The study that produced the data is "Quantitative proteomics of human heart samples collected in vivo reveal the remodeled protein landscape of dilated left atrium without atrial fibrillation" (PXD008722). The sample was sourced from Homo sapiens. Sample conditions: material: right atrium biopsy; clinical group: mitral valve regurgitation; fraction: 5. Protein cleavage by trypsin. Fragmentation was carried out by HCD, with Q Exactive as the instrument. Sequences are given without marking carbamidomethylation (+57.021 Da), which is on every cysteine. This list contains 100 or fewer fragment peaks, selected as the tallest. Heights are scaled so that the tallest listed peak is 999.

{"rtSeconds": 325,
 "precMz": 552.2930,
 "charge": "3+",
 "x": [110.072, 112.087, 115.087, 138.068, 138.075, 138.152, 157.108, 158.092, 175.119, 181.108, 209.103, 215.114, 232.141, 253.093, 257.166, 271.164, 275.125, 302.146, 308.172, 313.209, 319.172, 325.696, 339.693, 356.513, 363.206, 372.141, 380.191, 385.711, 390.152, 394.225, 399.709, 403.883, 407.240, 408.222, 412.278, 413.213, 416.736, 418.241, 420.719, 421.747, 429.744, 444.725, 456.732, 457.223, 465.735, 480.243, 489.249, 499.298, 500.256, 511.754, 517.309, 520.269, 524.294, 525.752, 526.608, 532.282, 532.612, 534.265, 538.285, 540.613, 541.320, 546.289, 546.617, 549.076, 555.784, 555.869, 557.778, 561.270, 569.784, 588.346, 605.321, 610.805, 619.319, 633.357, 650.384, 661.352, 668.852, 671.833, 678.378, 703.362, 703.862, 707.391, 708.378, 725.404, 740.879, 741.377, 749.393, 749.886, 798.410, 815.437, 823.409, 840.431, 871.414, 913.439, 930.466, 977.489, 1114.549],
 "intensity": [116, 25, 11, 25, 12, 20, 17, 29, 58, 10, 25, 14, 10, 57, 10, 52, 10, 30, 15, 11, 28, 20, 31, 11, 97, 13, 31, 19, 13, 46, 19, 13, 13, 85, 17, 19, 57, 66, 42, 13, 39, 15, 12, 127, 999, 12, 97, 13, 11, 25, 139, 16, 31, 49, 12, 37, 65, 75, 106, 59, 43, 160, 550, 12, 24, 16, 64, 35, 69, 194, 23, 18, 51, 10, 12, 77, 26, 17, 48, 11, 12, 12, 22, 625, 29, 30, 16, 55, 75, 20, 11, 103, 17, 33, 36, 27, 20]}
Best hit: RRVEHHDHAVVSGR
ID confidence: secure
Lower-ranked matches: nothing close
PTMs: none | Formula: C68H111N29O20 | Monoisotopic mass: 1653.8560 Da | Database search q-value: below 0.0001 | Source protein: Apoptosis-inducing factor 1, mitochondrial (AIFM1, O95831) | Protein positions: 450-463 | Residues whose order the peaks leave open: none
Identified fragments: 110.07 Imm-H | 112.09 Imm-R-NH3 | 157.11 b2^2 | 158.09 y1-NH3 | 175.12 y1 | 181.11 HA-CO internal | 209.10 HA internal | 215.11 y2-NH3 | 232.14 y2 | 253.09 HD internal | 271.16 b4^2 | 275.13 HH internal | 302.15 y3-NH3 | 308.17 HAV internal | 313.21 b2 | 319.17 y3 | 339.69 b5^2 | 363.21 y7^2 | 390.15 HHD internal | 399.71 b6-NH3^2 | 407.24 HAVV internal | 408.22 b6^2 | 412.28 b3 | 418.24 y4 | 420.72 y8^2 | 456.73 b7-H2O^2 | 457.22 b7-NH3^2 | 465.74 b7^2 | 480.24 y9-H2O^2 | 489.25 y9^2 | 499.30 y5-H2O | 500.26 y13^3 | 517.31 y5 | 524.29 b4-NH3 | 525.75 b8-NH3^2 | 534.27 b8^2 | 541.32 b4 | 546.29 precursor-H2O^3 | 546.62 precursor-NH3^3 | 557.78 y10^2 | 561.27 b9-NH3^2 | 569.78 b9^2 | 588.35 y6 | 610.81 b10-NH3^2 | 619.32 b10^2 | 650.38 a5 | 661.35 b5-NH3 | 668.85 b11^2 | 671.83 y12^2 | 678.38 b5 | 703.36 b12-H2O^2 | 703.86 b12-H2O^2 M+1 | 707.39 y7-H2O | 708.38 y7-NH3 | 725.40 y7 | 740.88 b13^2 | 741.38 y13-NH3^2 | 749.89 y13^2 | 798.41 b6-NH3 | 815.44 b6 | 823.41 y8-NH3 | 840.43 y8 | 913.44 b7-NH3 | 930.47 b7 | 977.49 y9 | 1114.55 y10